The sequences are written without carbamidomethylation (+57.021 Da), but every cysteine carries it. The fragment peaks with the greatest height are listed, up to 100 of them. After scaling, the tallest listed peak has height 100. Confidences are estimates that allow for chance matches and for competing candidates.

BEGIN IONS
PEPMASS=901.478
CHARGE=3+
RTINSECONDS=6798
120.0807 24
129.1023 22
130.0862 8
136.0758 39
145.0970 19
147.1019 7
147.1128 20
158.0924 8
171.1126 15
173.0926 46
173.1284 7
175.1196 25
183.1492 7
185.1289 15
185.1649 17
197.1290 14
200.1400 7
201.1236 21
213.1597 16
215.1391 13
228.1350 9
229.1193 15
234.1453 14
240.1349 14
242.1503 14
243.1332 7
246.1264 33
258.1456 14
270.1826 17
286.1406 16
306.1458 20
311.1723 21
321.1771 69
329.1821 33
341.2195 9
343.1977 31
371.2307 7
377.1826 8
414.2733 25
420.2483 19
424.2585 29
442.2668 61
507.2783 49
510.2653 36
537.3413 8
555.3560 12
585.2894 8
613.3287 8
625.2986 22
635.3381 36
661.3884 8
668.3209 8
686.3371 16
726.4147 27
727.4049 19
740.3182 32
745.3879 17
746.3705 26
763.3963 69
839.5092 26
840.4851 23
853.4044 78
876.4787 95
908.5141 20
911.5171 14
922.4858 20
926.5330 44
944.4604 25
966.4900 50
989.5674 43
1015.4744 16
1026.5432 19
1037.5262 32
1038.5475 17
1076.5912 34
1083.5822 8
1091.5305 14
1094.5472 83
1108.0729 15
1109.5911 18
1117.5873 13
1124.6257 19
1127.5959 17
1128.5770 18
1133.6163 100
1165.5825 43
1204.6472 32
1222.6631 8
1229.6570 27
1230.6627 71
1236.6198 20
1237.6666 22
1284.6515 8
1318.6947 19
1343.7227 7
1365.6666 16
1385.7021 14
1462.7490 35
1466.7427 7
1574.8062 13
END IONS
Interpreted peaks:
147.1128: y1 +K
234.1453: y2 +S
321.1771: y3 +S
420.2483: y4 +V
507.2783: y5 +S
635.3381: y6 +Q
763.3963: y7 +Q
876.4787: y8 +I
989.5674: y9 +L
1076.5912: y10 +S
1133.6163: y11 +G
1204.6472: y12 +A
1318.6947: y13 +N
1462.7490: y15 +GS
173.0926: b2 +TA
343.1977: b4 +IG
442.2668: b5 +V
555.3560: b6 +L
727.4049: b8 +GD
840.4851: b9 +L
911.5171: b10 +A
1026.5432: b11 +D
1127.5959: b12 +T
129.1023: y1-H2O
130.0862: y1-NH3
745.3879: y7-H2O
746.3705: y7-NH3
1037.5262: y21-NH3^2+
424.2585: b5-H2O
537.3413: b6-H2O
1109.5911: b12-H2O
1222.6631: b13-H2O
145.0970: a2
414.2733: a5
171.1126: internal IG
173.1284: internal SL-CO
185.1289: internal AI
185.1649: internal VL-CO
197.1290: internal TL-H2O
201.1236: internal SL
213.1597: internal VL
215.1391: internal TL
229.1193: internal DL
240.1349: internal LGS-H2O
242.1503: internal IQ
258.1456: internal LGS
270.1826: internal IGV
286.1406: internal LGD
329.1821: internal AGSL
341.2195: internal AIGV
371.2307: internal GSLI
Candidate: TAIGVLGDLADTLGSNAGSLIQQSVSSK
Match probability: 99%
Runners-up: none in contention
Modifications: none | Intensity explained: 55% | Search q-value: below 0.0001 | Protein's organism: Solanum lycopersicum | Measured neutral mass: 2701.412 Da

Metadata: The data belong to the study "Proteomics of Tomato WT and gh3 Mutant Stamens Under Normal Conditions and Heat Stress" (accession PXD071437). The biological material was derived from Solanum lycopersicum. The protein sample was treated with trypsin for digestion. The mass spectrometer was Q Exactive.